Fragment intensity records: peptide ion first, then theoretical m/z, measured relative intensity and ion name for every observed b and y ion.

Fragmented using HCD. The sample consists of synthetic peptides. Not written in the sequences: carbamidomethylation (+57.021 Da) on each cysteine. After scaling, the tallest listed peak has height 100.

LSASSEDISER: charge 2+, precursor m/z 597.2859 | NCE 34
175.119 26 y1
201.123 41 b2
272.160 3 b3
304.162 5 y2
359.193 2 b4
374.677 1 y6++
391.194 33 y3
418.193 1 y7++
461.709 1 y8++
504.278 63 y4
575.267 1 b6
619.305 49 y5
690.294 2 b7
748.347 35 y6
835.379 71 y7
922.411 100 y8
993.448 91 y9
1080.480 74 y10

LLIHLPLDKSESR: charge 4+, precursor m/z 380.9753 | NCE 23
175.119 1 y1
227.175 10 b2
239.163 2 b4++
239.616 2 y4++
262.151 7 y2
295.705 3 b5++
303.664 5 y5++
311.166 21 y8+++
340.259 1 b3
344.231 1 b6++
348.861 2 y9+++
361.177 3 y6++
391.194 3 y3
394.547 49 y10+++
417.719 7 y7++
432.242 100 y11+++
466.246 77 y8++
469.937 84 y12+++
477.318 21 b4
478.226 14 y4
522.788 28 y9++
590.402 3 b5
591.317 23 y10++
606.321 4 y5
647.859 1 y11++
687.455 1 b6
721.348 6 y6
834.432 2 y7
931.484 5 y8
1044.568 1 y9

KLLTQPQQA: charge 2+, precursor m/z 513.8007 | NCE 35
218.114 68 y2
242.186 17 b2
292.692 5 b5++
341.218 6 b6++
346.172 8 y3
355.270 54 b3
405.248 8 b7++
443.225 84 y4
456.318 21 b4
469.277 8 b8++
571.283 3 y5
584.377 100 b5
672.331 1 y6
681.429 11 b6
785.415 1 y7
809.488 35 b7
937.547 2 b8